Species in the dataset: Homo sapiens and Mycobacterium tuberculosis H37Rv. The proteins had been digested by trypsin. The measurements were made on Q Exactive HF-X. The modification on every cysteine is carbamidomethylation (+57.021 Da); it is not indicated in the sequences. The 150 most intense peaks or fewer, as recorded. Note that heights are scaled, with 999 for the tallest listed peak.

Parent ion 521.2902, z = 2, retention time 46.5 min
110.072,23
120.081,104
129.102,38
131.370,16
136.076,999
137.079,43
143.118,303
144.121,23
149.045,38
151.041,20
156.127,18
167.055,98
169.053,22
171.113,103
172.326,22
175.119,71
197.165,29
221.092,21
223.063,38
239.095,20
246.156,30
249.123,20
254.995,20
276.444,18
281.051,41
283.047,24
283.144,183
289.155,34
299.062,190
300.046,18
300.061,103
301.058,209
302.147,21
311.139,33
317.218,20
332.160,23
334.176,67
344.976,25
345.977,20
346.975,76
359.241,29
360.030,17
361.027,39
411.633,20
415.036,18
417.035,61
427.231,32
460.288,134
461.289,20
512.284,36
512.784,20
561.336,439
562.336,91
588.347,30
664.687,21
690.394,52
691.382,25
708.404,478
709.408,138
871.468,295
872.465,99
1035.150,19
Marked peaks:
y(1): 175.119
y(2): 246.156
y(3): 359.241
y(4): 460.288
y(5): 561.336
y(6): 708.404
y(7): 871.468
b(2): 171.113
b(3): 334.176
y(6)-H2O: 690.394
y(6)-NH3: 691.382
y(7)-H2O++: 427.231
a(2): 143.118
prec-H2O++: 512.284
internal-FT: 249.123
internal-YF-CO: 283.144
internal-YF: 311.139
immonium F: 120.081
immonium Y: 136.076
immonium Y M+1: 137.079
a(2) M+1: 144.121
y(4) M+1: 461.289
prec-H2O++ M+1: 512.784
y(5) M+1: 562.336
y(6) M+1: 709.408
y(7) M+1: 872.465
Suggested sequence: GLYFTTIAR [99%]
Theoretical neutral mass: 1040.5655 Da; Intensity explained: 72%; Bonds covered: 7 of 8; Precursor neutral mass: 1040.566 Da